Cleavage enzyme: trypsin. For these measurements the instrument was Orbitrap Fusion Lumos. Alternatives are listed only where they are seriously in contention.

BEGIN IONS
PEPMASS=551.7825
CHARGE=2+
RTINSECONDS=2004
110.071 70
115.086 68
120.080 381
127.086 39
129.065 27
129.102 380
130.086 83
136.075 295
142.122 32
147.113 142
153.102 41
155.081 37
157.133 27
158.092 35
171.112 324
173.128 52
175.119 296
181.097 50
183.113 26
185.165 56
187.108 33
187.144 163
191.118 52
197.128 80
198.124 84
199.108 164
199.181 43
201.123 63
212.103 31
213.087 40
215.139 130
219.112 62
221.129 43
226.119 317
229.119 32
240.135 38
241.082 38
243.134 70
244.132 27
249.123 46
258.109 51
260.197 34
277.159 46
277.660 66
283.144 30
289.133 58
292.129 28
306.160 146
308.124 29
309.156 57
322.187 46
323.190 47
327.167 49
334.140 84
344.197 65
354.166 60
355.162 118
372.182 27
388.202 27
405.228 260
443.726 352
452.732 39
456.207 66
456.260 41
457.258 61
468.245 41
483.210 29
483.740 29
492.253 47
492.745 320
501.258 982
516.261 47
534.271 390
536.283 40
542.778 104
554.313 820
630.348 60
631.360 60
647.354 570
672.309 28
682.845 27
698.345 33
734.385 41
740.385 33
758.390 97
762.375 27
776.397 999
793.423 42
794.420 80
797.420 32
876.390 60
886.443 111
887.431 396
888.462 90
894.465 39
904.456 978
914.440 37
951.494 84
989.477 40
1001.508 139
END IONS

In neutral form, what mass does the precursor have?
Take the m/z, subtract 1.00728, multiply what remains by 2, and you get 1101.550 Da.

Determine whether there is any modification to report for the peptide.
No modification to report.

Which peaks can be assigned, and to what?
175.119 = y1, 306.160 = y2, 405.228 = y3, 534.271 = y4, 647.354 = y5, 776.397 = y6, 904.456 = y7, 452.732 = y7^2, 1001.508 = y8, 501.258 = y8^2, 199.108 = b2, 327.167 = b3, 456.207 = b4, 158.092 = y1-NH3, 289.133 = y2-NH3, 388.202 = y3-NH3, 516.261 = y4-H2O, 758.390 = y6-H2O, 886.443 = y7-H2O, 887.431 = y7-NH3, 443.726 = y7-H2O^2, 492.253 = y8-H2O^2, 492.745 = y8-NH3^2, 181.097 = b2-H2O, 309.156 = b3-H2O, 171.112 = a2, 542.778 = prec-H2O^2, 198.124 = int PQ-CO, 201.123 = int EV-CO, 215.139 = int EL-CO, 226.119 = int PQ, 229.119 = int EV, 243.134 = int EL, 258.109 = int QE, 355.162 = int PQE, 468.245 = int PQEL

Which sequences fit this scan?
1. TPQELEVMR	very strong

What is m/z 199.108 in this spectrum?
At m/z 199.108: b2, corresponding to the first 2 residues (TP), charge 1+.

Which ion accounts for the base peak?
The m/z 776.397 peak is y6, meaning the last 6 residues (ELEVMR), charge 1+.

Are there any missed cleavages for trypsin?
Zero.

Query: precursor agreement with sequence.
The computed m/z is 551.7817; the error is therefore +1.5 ppm.